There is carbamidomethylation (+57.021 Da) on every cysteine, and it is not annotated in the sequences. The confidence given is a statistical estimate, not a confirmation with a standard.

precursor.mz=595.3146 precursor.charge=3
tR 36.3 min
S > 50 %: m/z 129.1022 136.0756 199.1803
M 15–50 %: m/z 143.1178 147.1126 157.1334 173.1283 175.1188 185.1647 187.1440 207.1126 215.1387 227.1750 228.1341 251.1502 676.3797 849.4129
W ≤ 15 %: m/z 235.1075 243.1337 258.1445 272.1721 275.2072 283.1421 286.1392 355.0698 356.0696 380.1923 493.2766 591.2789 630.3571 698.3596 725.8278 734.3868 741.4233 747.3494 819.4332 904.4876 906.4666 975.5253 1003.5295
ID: IHELLESLDADCIKK
Estimated confidence: 99%
PTMs: only the fixed ones
Theoretical neutral mass: 1782.9186 Da
Error: +1.9 ppm
Intensity explained: 29%
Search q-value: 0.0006
Order taken from the database: I1-H2, L5-L8, A10-I13
Peak assignments:
129.1022: y1-18
147.1126: y1
251.1502: b2
275.2072: y2
380.1923: b3
493.2766: b4
734.3868: y6
849.4129: y7

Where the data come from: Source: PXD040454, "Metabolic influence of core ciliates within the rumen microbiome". Biological source: Capra hircus. Conditions of this sample: material: rumen fluid. Protease: trypsin. The instrument was Q Exactive HF.